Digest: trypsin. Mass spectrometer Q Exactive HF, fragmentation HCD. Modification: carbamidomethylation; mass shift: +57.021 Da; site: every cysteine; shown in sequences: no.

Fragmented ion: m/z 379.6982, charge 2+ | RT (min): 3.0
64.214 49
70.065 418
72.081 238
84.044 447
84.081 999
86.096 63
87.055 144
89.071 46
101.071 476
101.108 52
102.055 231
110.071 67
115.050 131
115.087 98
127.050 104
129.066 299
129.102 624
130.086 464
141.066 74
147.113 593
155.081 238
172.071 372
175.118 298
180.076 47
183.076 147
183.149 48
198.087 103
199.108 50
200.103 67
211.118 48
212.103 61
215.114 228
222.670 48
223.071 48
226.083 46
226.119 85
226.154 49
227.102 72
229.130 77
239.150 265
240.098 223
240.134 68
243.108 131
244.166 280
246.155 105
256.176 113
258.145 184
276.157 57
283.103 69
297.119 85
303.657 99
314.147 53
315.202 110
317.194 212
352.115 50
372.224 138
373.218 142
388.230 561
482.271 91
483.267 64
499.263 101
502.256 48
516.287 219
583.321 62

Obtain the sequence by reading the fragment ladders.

The neutral mass calculated from the precursor m/z 379.6982 and charge 2+ is 757.382 Da.

In the y series, reading runs from the C-terminus and begins at water plus a proton (19.018):
y1 175.118: +156.100 = R
y2 246.155: +71.037 = A
y3 317.194: +71.039 = A
y4 388.230: +71.036 = A
y5 516.287: +128.057 = Q
Delta mass, final y ion to intact peptide (MH+): 242.10 = a gap that may be N + Q (this step gives no order)

b series, N-terminal end first, starting from the mass of a proton (1.007):
b(n) 115.050: +114.043 = maybe N, or G + G
b(n) 172.071: +57.021 = G
b(n) 243.108: +71.037 = A

From these steps alone: <114.043>GAQAAAR.

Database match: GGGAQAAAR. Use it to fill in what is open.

- GG: calculated 114.043, observed 114.043
Whole peptide: calculated 757.383 Da, measured 757.382.

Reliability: very high
Labelled peaks:
y1	175.118
y2	246.155
y3	317.194
y4	388.230
y5	516.287
b2	115.050
b3	172.071
b4	243.108
y2-NH3	229.130
y5-NH3	499.263
a2	87.055
a4	215.114
int(GGAQ)	314.147
Imm-Q-NH3	84.044
Imm-Q	101.071